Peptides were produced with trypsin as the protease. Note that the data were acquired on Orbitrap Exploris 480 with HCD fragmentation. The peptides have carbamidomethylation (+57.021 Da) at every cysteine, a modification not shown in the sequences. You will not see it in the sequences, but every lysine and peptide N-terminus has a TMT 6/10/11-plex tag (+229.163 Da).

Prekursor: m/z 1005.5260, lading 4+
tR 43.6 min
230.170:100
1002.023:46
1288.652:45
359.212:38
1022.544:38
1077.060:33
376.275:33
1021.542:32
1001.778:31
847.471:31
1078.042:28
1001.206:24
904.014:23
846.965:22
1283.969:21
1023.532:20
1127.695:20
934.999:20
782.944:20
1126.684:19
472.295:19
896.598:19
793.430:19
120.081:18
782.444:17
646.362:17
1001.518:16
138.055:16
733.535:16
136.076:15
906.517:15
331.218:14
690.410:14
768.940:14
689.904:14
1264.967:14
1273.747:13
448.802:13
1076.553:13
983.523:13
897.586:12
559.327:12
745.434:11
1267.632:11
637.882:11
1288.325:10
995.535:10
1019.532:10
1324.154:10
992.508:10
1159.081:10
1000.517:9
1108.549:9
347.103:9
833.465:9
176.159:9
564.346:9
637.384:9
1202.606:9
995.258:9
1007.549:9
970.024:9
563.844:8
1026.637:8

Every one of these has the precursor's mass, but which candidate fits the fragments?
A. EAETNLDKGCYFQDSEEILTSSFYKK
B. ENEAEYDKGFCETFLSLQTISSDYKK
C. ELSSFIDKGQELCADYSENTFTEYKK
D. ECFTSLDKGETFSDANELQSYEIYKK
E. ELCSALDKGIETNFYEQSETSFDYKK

ELSSFIDKGQELCADYSENTFTEYKK, option C. Series b and y, matched ions: 5 for A, 6 for B, 20 for C, 5 for D and 7 for E.

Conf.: secure, 99%
Fragment ions: 120.08 is imm(F), 136.08 is imm(Y), 230.17 is whole tag, 331.22 is a1, 347.10 is CAD internal, 359.21 is b1, 376.28 is y1, 448.80 is y3++, 472.30 is b2, 559.33 is b3, 563.84 is y5++, 564.35 is y5++ iso1, 637.38 is y6++, 637.88 is y6++ iso1, 646.36 is b4, 689.90 is b8++, 690.41 is b8++ iso1, 733.54 is y2, 782.44 is b10++, 782.94 is b10++ iso1, 793.43 is b5, 846.97 is b11++, 847.47 is b11++ iso1, 896.60 is y3, 906.52 is b6, 983.52 is b13++, 1021.54 is b7, 1022.54 is b7 iso1, 1076.55 is b15++, 1126.68 is y5, 1127.70 is y5 iso1, 1273.75 is y6